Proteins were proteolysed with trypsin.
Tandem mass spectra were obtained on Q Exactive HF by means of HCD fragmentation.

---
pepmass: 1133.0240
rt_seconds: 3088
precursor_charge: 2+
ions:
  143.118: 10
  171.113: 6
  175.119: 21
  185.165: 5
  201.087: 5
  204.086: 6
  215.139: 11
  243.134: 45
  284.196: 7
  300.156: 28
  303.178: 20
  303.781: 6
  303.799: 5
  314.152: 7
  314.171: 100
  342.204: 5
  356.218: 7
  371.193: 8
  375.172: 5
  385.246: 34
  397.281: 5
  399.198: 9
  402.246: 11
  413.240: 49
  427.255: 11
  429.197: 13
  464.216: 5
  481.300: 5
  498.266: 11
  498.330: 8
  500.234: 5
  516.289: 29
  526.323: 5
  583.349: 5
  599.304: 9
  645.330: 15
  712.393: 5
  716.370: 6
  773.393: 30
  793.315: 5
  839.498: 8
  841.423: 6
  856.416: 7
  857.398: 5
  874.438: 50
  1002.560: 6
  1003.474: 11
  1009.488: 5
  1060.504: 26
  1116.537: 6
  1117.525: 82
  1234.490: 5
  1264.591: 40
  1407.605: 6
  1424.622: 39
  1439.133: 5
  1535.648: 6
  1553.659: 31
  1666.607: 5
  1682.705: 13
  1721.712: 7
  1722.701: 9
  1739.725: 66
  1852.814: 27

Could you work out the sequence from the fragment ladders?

A neutral mass of 2264.033 Da follows from the precursor at m/z 1133.0240 with charge 2+.

y series, C-terminal residue first, counted from water plus a proton (19.018):
y1 175.119: +156.101 = R
y2 303.178: +128.059 = Q
y3 402.246: +99.068 = V
y4 516.289: +114.043 = N
y5 645.330: +129.041 = E
y6 716.370: +71.040 = A
y7 773.393: +57.023 = G
y8 874.438: +101.045 = T
y9 1003.474: +129.036 = E
y10 1060.504: +57.030 = G
y11 1117.525: +57.021 = G
y12 1264.591: +147.066 = F
y13 1424.622: +160.031 = C(+57.02)
y14 1553.659: +129.037 = E
y15 1682.705: +129.046 = E
y16 1739.725: +57.020 = G
y17 1852.814: +113.089 = L/I
Delta mass, final y ion to intact peptide (MH+): 412.23 = a stretch of undetermined residues

b ions read from the N-terminal end; the starting point is a proton (1.007):
b2 243.134: +242.127 = perhaps E + L/I, or K + N (order unknown)
b3 314.171: +71.037 = A
b4 413.240: +99.069 = V
b5 526.323: +113.083 = L/I
b6 583.349: +57.026 = G
b7 712.393: +129.044 = E
b8 841.423: +129.030 = E

These steps get as far as [242.127 Da]AVLGEEC[Carbamidomethyl]FGGETGAENVQR, leaving the gaps open. L stands for leucine or isoleucine, which have the same mass.

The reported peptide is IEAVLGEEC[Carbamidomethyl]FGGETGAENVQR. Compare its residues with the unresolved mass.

Gap 242.127 -> IE (242.127)
Total: 2264.038 Da calculated, 2264.033 Da from the precursor.

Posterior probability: 99%
Fragment ions: {"y1": 175.12, "y2": 303.18, "y3": 402.25, "y4": 516.29, "y5": 645.33, "y6": 716.37, "y7": 773.39, "y8": 874.44, "y9": 1003.47, "y10": 1060.50, "y11": 1117.53, "y12": 1264.59, "y13": 1424.62, "y14": 1553.66, "y15": 1682.71, "y16": 1739.73, "y17": 1852.81, "b2": 243.13, "b3": 314.17, "b4": 413.24, "b5": 526.32, "b6": 583.35, "b7": 712.39, "b8": 841.42, "y13-NH3": 1407.61, "y14-H2O": 1535.65, "y16-H2O": 1721.71, "y16-NH3": 1722.70, "a2": 215.14, "a4": 385.25, "a5": 498.33, "internal AV-CO": 143.12, "internal AV": 171.11, "internal EA": 201.09, "internal AVL": 284.20, "internal EAV": 300.16, "internal LGEE": 429.20}